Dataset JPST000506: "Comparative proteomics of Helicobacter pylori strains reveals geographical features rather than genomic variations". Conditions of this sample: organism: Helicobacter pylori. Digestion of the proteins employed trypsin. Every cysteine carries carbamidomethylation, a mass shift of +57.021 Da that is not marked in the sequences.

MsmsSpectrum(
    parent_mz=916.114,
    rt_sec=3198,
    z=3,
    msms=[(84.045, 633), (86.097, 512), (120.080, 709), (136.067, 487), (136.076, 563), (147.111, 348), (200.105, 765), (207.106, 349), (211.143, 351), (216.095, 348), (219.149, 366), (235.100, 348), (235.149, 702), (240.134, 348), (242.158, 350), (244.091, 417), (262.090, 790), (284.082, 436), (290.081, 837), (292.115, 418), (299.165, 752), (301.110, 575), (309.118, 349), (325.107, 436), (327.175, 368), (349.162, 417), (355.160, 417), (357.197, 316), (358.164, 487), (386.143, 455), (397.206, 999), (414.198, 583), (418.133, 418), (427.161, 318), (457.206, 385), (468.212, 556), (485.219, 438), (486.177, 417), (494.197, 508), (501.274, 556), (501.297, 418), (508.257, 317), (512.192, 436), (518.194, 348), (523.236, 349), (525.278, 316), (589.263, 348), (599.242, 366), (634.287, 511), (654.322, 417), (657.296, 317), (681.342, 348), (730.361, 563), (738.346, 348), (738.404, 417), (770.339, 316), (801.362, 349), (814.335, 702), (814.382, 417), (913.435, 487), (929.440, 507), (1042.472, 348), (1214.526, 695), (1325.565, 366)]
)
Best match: VYANEGIAQVVFLQGDEVCEQSYK
Match confidence: 0.90
Modifications: only the fixed ones
Bonds covered: 9 of 23
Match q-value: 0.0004
Protein: dCTP deaminase (dcd, Q9ZKD0)
Protein positions: 146-169
Organism: Helicobacter pylori
Residues whose order the peaks leave open: V1-G6, I7-Q14, G15-D16, S22-Y23
What each peak is:
84.045	immonium E-H2O
86.097	immonium L/I
120.080	immonium F
136.076	immonium Y
147.111	y1
235.149	a2
397.206	y3
414.198	internal-NEGI
457.206	y7 2+
508.257	y4-NH3
518.194	internal-EVCE
525.278	y4
599.242	y10-NH3 2+
634.287	b6
654.322	y5
730.361	b7-NH3
801.362	b8-NH3
814.335	y6
913.435	y7
929.440	b9-NH3
1042.472	y8
1214.526	y10
1325.565	y11-NH3